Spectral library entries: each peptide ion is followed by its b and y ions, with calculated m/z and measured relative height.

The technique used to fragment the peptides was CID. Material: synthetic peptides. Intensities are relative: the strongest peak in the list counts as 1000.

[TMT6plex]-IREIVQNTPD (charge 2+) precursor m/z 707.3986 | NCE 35
m/z 592.353 (I=1000) [b8++]
m/z 541.830 (I=330) [b7++]
m/z 1183.700 (I=240) [b8+]
m/z 840.550 (I=160) [b5+]
m/z 231.098 (I=140) [y2+]
m/z 968.609 (I=100) [b6+]
m/z 1082.652 (I=100) [b7+]
m/z 484.808 (I=90) [b6++]
m/z 640.880 (I=90) [b9++]
m/z 628.398 (I=80) [b3+]
m/z 741.482 (I=40) [b4+]
m/z 574.247 (I=30) [y5+]
m/z 332.145 (I=20) [y3+]
m/z 499.355 (I=20) [b2+]
m/z 1071.543 (I=20) [y9+]
m/z 343.254 (I=10) [b1+]
m/z 420.779 (I=10) [b5++]

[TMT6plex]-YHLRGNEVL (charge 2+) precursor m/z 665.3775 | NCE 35
m/z 550.296 (I=1000) [b7++]
m/z 599.830 (I=320) [b8++]
m/z 937.521 (I=170) [y8+]
m/z 485.775 (I=120) [b6++]
m/z 530.292 (I=100) [b2+]
m/z 393.234 (I=90) [b1+]
m/z 643.377 (I=90) [b3+]
m/z 400.735 (I=80) [y7++]
m/z 800.462 (I=70) [y7+]
m/z 687.378 (I=40) [y6+]
m/z 531.277 (I=30) [y5+]
m/z 428.753 (I=20) [b5++]
m/z 799.478 (I=20) [b4+]
m/z 1099.585 (I=20) [b7+]
m/z 469.264 (I=10) [y8++]

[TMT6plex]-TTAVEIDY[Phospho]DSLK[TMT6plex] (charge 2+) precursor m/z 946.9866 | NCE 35
m/z 576.392 (I=1000) [y3+]
m/z 731.414 (I=630) [b5+]
m/z 1317.581 (I=590) [b9+]
m/z 959.525 (I=550) [b7+]
m/z 602.371 (I=470) [b4+]
m/z 1162.559 (I=420) [y7+]
m/z 376.276 (I=370) [y1+]
m/z 503.303 (I=360) [b3+]
m/z 934.448 (I=300) [y5+]
m/z 1049.475 (I=290) [y6+]
m/z 844.498 (I=280) [b6+]
m/z 1390.670 (I=200) [y9+]
m/z 432.266 (I=180) [b2+]
m/z 1461.708 (I=140) [y10+]
m/z 1562.755 (I=130) [y11+]
m/z 331.218 (I=100) [b1+]
m/z 1291.602 (I=100) [y8+]
m/z 489.360 (I=90) [y2+]
m/z 691.419 (I=80) [y4+]
m/z 1202.554 (I=70) [b8+]
m/z 1517.697 (I=40) [b11+]
m/z 1404.613 (I=30) [b10+]
m/z 695.839 (I=10) [y9++]
m/z 781.881 (I=10) [y11++]

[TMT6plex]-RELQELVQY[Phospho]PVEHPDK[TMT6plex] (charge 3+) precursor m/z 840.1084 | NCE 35
m/z 588.355 (I=1000) [y3+]
m/z 965.985 (I=650) [b13++]
m/z 734.874 (I=470) [b9++]
m/z 376.276 (I=460) [y1+]
m/z 613.359 (I=430) [b8++]
m/z 897.455 (I=330) [b12++]
m/z 1050.578 (I=290) [y7+]
m/z 1097.652 (I=250) [b7+]
m/z 525.793 (I=230) [y7++]
m/z 725.414 (I=210) [y4+]
m/z 549.329 (I=200) [b7++]
m/z 817.413 (I=160) [y11++]
m/z 885.499 (I=140) [b5+]
m/z 998.583 (I=130) [b6+]
m/z 1072.025 (I=130) [b15++]
m/z 1225.710 (I=130) [b8+]
m/z 647.308 (I=120) [y8++]
m/z 756.457 (I=120) [b4+]
m/z 760.871 (I=120) [y10++]
m/z 1468.740 (I=110) [b9+]
m/z 491.303 (I=100) [y2+]
m/z 953.525 (I=100) [y6+]
m/z 783.400 (I=90) [b10++]
m/z 854.457 (I=90) [y5+]
m/z 363.211 (I=80) [y4++]
m/z 499.795 (I=80) [b6++]
m/z 386.271 (I=70) [b1+]
m/z 443.253 (I=60) [b5++]
m/z 515.314 (I=60) [b2+]
m/z 628.398 (I=50) [b3+]
m/z 1002.506 (I=50) [y14++]
m/z 1793.904 (I=50) [b12+]
m/z 1293.608 (I=40) [y8+]
m/z 1664.861 (I=40) [b11+]
m/z 314.703 (I=30) [b3++]
m/z 711.337 (I=30) [y9++]
m/z 945.964 (I=30) [y13++]
m/z 1520.735 (I=30) [y10+]
m/z 294.681 (I=20) [y3++]
m/z 427.732 (I=20) [y5++]
m/z 477.266 (I=20) [y6++]
m/z 832.934 (I=20) [b11++]
m/z 881.934 (I=20) [y12++]
m/z 1067.027 (I=20) [y15++]
m/z 1014.511 (I=10) [b14++]

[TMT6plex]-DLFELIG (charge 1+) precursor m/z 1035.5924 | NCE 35
m/z 847.476 (I=1000) [b5+]
m/z 960.560 (I=900) [b6+]
m/z 734.392 (I=640) [b4+]
m/z 605.350 (I=140) [b3+]
m/z 458.281 (I=70) [b2+]
m/z 345.197 (I=60) [b1+]

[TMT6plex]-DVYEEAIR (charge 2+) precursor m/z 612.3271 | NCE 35
m/z 936.451 (I=1000) [b6+]
m/z 865.414 (I=880) [b5+]
m/z 736.371 (I=760) [b4+]
m/z 488.283 (I=600) [y4+]
m/z 359.240 (I=570) [y3+]
m/z 345.197 (I=560) [b1+]
m/z 1049.535 (I=550) [b7+]
m/z 879.457 (I=480) [y7+]
m/z 444.266 (I=330) [b2+]
m/z 780.389 (I=300) [y6+]
m/z 607.329 (I=200) [b3+]
m/z 175.119 (I=130) [y1+]
m/z 288.203 (I=30) [y2+]
m/z 617.325 (I=20) [y5+]

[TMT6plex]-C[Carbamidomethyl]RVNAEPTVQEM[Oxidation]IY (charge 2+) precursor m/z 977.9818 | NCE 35
m/z 959.493 (I=1000) [b6+]
m/z 830.450 (I=870) [b5+]
m/z 757.385 (I=830) [b11++]
m/z 887.445 (I=610) [b13++]
m/z 1256.662 (I=420) [b9+]
m/z 996.471 (I=280) [y8+]
m/z 692.864 (I=270) [b10++]
m/z 1384.720 (I=160) [b10+]
m/z 1513.763 (I=110) [b11+]
m/z 759.413 (I=90) [b4+]
m/z 1157.594 (I=90) [b8+]
m/z 628.835 (I=70) [b9++]
m/z 546.302 (I=50) [b2+]
m/z 699.302 (I=50) [y5+]
m/z 390.201 (I=40) [b1+]
m/z 442.201 (I=40) [y3+]
m/z 645.370 (I=40) [b3+]
m/z 1125.513 (I=40) [y9+]
m/z 571.243 (I=30) [y4+]
m/z 579.300 (I=30) [b8++]
m/z 1056.546 (I=30) [b7+]
m/z 899.418 (I=20) [y7+]
m/z 1196.550 (I=20) [y10+]
m/z 1310.593 (I=20) [y11+]
m/z 1565.763 (I=20) [y13+]
m/z 1660.798 (I=20) [b12+]
m/z 1409.662 (I=10) [y12+]

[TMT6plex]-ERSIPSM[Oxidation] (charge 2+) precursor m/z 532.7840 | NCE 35
m/z 450.261 (I=1000) [b6++]
m/z 715.430 (I=786) [b4+]
m/z 350.138 (I=771) [y3+]
m/z 515.314 (I=414) [b2+]
m/z 358.219 (I=400) [b4++]
m/z 406.745 (I=300) [b5++]
m/z 463.222 (I=229) [y4+]
m/z 899.515 (I=200) [b6+]
m/z 706.355 (I=171) [y6+]
m/z 166.053 (I=157) [y1+]
m/z 253.085 (I=157) [y2+]
m/z 602.346 (I=143) [b3+]
m/z 359.213 (I=129) [b1+]
m/z 353.681 (I=14) [y6++]
m/z 550.254 (I=14) [y5+]

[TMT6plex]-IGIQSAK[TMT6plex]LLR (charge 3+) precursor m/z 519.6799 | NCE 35
m/z 691.960 (I=1000) [b9++]
m/z 635.418 (I=481) [b8++]
m/z 578.876 (I=423) [b7++]
m/z 579.382 (I=346) [y8++]
m/z 607.893 (I=308) [y9++]
m/z 175.119 (I=154) [y1+]
m/z 400.276 (I=135) [b2+]
m/z 343.254 (I=96) [b1+]
m/z 513.360 (I=77) [b3+]
m/z 641.418 (I=77) [b4+]
m/z 401.287 (I=58) [y3+]
m/z 415.295 (I=38) [y5++]
m/z 458.811 (I=38) [y6++]
m/z 728.450 (I=38) [b5+]
m/z 522.840 (I=19) [y7++]
m/z 916.614 (I=19) [y6+]

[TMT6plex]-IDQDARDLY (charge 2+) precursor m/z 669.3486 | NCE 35
m/z 637.330 (I=1000) [y5+]
m/z 701.367 (I=700) [b4+]
m/z 578.812 (I=350) [b8++]
m/z 522.270 (I=300) [b7++]
m/z 458.281 (I=210) [b2+]
m/z 880.416 (I=120) [y7+]
m/z 464.756 (I=80) [b6++]
m/z 343.254 (I=50) [b1+]
m/z 586.340 (I=50) [b3+]
m/z 995.443 (I=40) [y8+]
m/z 772.404 (I=30) [b5+]
m/z 376.682 (I=10) [y6++]
m/z 566.293 (I=10) [y4+]
m/z 752.357 (I=10) [y6+]

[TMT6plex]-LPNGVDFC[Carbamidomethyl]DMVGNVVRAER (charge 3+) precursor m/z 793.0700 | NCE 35
m/z 1017.978 (I=1000) [y18++]
m/z 776.872 (I=630) [y13++]
m/z 565.809 (I=390) [y10++]
m/z 1102.046 (I=310) [b18++]
m/z 825.467 (I=280) [b6+]
m/z 343.254 (I=230) [b1+]
m/z 883.919 (I=150) [y15++]
m/z 1247.593 (I=130) [b9+]
m/z 315.688 (I=110) [y5++]
m/z 710.440 (I=80) [b5+]
m/z 703.337 (I=60) [y12++]
m/z 912.430 (I=60) [y16++]
m/z 972.535 (I=60) [b7+]
m/z 834.385 (I=50) [y14++]
m/z 1002.006 (I=50) [b16++]
m/z 1130.610 (I=50) [y10+]
m/z 554.350 (I=30) [b3+]
m/z 611.371 (I=30) [b4+]
m/z 729.437 (I=30) [y6+]
m/z 969.451 (I=30) [y17++]
m/z 1378.633 (I=30) [b10+]
m/z 375.199 (I=20) [y3+]
m/z 623.322 (I=20) [y11++]
m/z 630.368 (I=20) [y5+]
m/z 843.480 (I=20) [y7+]
m/z 900.501 (I=20) [y8+]
m/z 999.569 (I=20) [y9+]
m/z 1132.566 (I=20) [b8+]
m/z 304.162 (I=10) [y2+]
m/z 450.754 (I=10) [y8++]
m/z 500.288 (I=10) [y9++]
m/z 1037.524 (I=10) [b17++]

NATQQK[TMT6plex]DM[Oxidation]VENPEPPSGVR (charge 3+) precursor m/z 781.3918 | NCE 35
m/z 752.867 (I=1000) [b11++]
m/z 838.442 (I=867) [y8+]
m/z 612.346 (I=817) [y6+]
m/z 865.914 (I=800) [b13++]
m/z 695.845 (I=433) [b10++]
m/z 952.485 (I=283) [y9+]
m/z 741.389 (I=267) [y7+]
m/z 581.790 (I=250) [b8++]
m/z 721.833 (I=233) [y13++]
m/z 631.324 (I=217) [b9++]
m/z 1081.527 (I=217) [y10+]
m/z 900.510 (I=200) [b6+]
m/z 1084.528 (I=183) [b18++]
m/z 306.677 (I=133) [y6++]
m/z 419.725 (I=133) [y8++]
m/z 664.319 (I=133) [y12++]
m/z 914.441 (I=100) [b14++]
m/z 964.491 (I=100) [y15++]
m/z 515.294 (I=83) [y5+]
m/z 543.252 (I=83) [b5+]
m/z 1028.520 (I=83) [y16++]
m/z 508.272 (I=67) [b7++]
m/z 801.393 (I=67) [b12++]
m/z 1390.683 (I=67) [b10+]
m/z 331.209 (I=50) [y3+]
m/z 476.746 (I=50) [y9++]
m/z 541.267 (I=50) [y10++]
m/z 590.801 (I=50) [y11++]
m/z 1006.483 (I=50) [b16++]
m/z 1015.537 (I=50) [b7+]
m/z 1180.596 (I=50) [y11+]
m/z 415.194 (I=33) [b4+]
m/z 450.759 (I=33) [b6++]
m/z 962.967 (I=33) [b15++]
m/z 1034.994 (I=33) [b17++]
m/z 1079.044 (I=33) [y17++]
m/z 1261.641 (I=33) [b9+]
m/z 1504.726 (I=33) [b11+]
m/z 1162.572 (I=17) [b8+]

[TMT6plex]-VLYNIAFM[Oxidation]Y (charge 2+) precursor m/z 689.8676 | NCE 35
m/z 903.550 (I=1000) [b6+]
m/z 1050.619 (I=867) [b7+]
m/z 832.513 (I=578) [b5+]
m/z 329.239 (I=444) [b1+]
m/z 476.185 (I=400) [y3+]
m/z 547.222 (I=244) [y4+]
m/z 719.429 (I=111) [b4+]
m/z 605.386 (I=67) [b3+]
m/z 660.306 (I=67) [y5+]
m/z 442.323 (I=44) [b2+]
m/z 774.349 (I=44) [y6+]
m/z 937.412 (I=44) [y7+]
m/z 1197.654 (I=22) [b8+]

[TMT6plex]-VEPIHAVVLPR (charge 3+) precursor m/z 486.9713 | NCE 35
m/z 403.242 (I=1000) [b5++]
m/z 438.761 (I=740) [b6++]
m/z 668.418 (I=670) [b4+]
m/z 654.430 (I=630) [y6+]
m/z 396.248 (I=510) [y7++]
m/z 583.393 (I=470) [y5+]
m/z 458.281 (I=120) [b2+]
m/z 385.256 (I=80) [y3+]
m/z 537.829 (I=80) [b8++]
m/z 272.172 (I=60) [y2+]
m/z 501.316 (I=60) [y9++]
m/z 791.489 (I=50) [y7+]
m/z 555.334 (I=40) [b3+]
m/z 594.371 (I=30) [b9++]
m/z 175.119 (I=20) [y1+]
m/z 329.239 (I=10) [b1+]